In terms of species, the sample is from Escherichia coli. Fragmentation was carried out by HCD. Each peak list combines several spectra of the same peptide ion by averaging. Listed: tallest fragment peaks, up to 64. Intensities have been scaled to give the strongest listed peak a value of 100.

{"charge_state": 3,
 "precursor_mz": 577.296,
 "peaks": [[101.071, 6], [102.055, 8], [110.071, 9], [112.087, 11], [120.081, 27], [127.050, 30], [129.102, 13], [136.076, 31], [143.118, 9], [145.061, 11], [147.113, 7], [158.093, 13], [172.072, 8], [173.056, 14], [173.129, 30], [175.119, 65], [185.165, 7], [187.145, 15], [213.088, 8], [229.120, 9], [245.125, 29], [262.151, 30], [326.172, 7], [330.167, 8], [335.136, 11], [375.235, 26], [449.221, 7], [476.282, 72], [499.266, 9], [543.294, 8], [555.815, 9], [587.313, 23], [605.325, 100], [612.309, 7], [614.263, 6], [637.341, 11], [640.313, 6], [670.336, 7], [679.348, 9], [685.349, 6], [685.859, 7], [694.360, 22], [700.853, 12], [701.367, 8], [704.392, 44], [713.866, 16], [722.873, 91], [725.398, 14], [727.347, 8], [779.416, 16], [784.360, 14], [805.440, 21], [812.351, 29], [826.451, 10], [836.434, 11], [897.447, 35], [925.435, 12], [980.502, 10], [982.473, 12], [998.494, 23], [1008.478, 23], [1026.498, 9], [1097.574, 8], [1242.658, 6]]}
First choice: GDIGNYLGLTVETISR plus a sodium ion in place of a proton (+21.982 Da), site not determined
How sure: 0.99
From protein: Fumarate and nitrate reduction regulatory protein (fnr, P0A9E5)
Matched peaks: y13^2 = 722.873, y4 = 476.282, y1 = 175.119, Imm-Y = 136.076, y2 = 262.151, y2-NH3 = 245.125, y3 = 375.235, y12^2 = 694.360, y14^2 = 779.416, y13-H2O^2 = 713.866, b2 = 173.056, y1-NH3 = 158.093, y11^2 = 637.341, Imm-R-NH3 = 112.087, internal GNY = 335.136, a2 = 145.061, y9-NH3 = 980.502, y9^2 = 499.266, y10^2 = 555.815, internal DI = 229.120, internal GN = 172.072